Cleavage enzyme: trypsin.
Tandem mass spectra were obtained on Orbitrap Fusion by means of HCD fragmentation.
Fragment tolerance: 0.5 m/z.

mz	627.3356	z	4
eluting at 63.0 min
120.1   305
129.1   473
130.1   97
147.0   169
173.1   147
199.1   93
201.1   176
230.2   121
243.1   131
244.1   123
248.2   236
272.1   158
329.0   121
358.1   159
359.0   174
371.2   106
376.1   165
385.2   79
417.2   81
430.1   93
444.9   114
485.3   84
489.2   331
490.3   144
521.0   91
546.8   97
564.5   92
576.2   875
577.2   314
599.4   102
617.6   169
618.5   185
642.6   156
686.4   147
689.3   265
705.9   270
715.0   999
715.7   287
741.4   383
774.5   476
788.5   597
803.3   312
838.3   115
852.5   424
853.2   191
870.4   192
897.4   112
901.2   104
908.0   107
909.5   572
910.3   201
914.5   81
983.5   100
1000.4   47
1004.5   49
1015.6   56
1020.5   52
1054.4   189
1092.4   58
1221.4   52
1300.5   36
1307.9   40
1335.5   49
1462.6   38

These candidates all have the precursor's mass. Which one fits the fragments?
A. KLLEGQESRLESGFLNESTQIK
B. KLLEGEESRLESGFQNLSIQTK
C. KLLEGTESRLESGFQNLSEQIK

Best fit: B

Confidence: confident
Peak annotations: {"b13²⁺": 715.0, "y5": 576.2, "b14²⁺": 788.5, "b16²⁺": 909.5, "y1-H2O": 129.1, "b15²⁺": 852.5, "y4": 489.2, "y5 M+1": 577.2, "y7": 803.3, "imm F": 120.1, "b13-H2O²⁺": 705.9, "y6": 689.3, "y2": 248.2, "y3-NH3": 359.0, "y1": 147.0, "y3": 376.1, "y3-H2O": 358.1, "b11²⁺": 642.6, "b12²⁺": 686.4, "y4 M+1": 490.3, "b4²⁺": 243.1, "y17²⁺": 983.5, "y8-NH3": 914.5, "b18-H2O²⁺": 1000.4}